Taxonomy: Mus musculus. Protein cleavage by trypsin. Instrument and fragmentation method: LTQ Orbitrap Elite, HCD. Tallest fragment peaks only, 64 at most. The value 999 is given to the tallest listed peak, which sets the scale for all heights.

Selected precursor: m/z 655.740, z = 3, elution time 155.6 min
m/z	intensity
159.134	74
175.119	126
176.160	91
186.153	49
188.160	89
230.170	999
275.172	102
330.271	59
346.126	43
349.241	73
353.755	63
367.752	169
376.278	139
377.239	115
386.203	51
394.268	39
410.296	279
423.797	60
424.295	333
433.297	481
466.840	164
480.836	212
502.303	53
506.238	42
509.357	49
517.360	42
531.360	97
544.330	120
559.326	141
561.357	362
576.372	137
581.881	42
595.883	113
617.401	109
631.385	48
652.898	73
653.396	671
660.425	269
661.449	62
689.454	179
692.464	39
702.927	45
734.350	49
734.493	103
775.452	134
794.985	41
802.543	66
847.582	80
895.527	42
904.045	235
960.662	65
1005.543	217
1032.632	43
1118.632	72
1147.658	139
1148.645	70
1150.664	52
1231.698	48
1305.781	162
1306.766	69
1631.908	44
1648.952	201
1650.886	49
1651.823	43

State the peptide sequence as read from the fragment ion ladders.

The precursor at m/z 655.740 with charge 3+ has a neutral mass of 1964.198 Da.

We read the y series from the C-terminus, starting from water plus a proton (19.018):
y1 376.278: +357.260 = K(+229.16)
y2 433.297: +57.019 = G
y3 561.357: +128.060 = Q
y4 660.425: +99.068 = V
y5 775.452: +115.027 = D
y7 1005.543: +230.091 = possibly E + T, or M + V
y8 1118.632: +113.089 = L/I
Difference between MH+ and the last y ion: 846.57 = an unassigned stretch

The b series goes from the N-terminus, and its starting value is a proton (1.007):
b1 377.239: +376.232 = F with the terminal +229.16
b2 734.493: +357.254 = K(+229.16)
b3 847.582: +113.089 = L/I
b4 960.662: +113.080 = L/I
b(n) 1305.781: +345.119 = an unassigned stretch

The steps fix (tmt)-FK(tmt)LL{230.091}DVQGK(tmt), where a mass stands for residues that they leave open. Leu and Ile weigh the same, so both are written L.

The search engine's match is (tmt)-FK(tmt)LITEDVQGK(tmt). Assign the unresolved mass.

- TE: calculated 230.090, observed 230.091
The whole peptide comes to 1964.191 Da, against 1964.198 measured.

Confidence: 99%
Marked peaks: intact tag 230.170 | internal TED 346.126 | a1+ 349.241 | b2++ 367.752 | y1+ 376.278 | b1+ 377.239 | b3++ 424.295 | y2+ 433.297 | b4++ 480.836 | b5++ 531.360 | y3-NH3+ 544.330 | y3+ 561.357 | b6++ 595.883 | b7++ 653.396 | y4+ 660.425 | b8++ 702.927 | b2+ 734.493 | y5+ 775.452 | y10++ 794.985 | b3+ 847.582 | b4+ 960.662 | y7+ 1005.543 | y8+ 1118.632 | b7+ 1305.781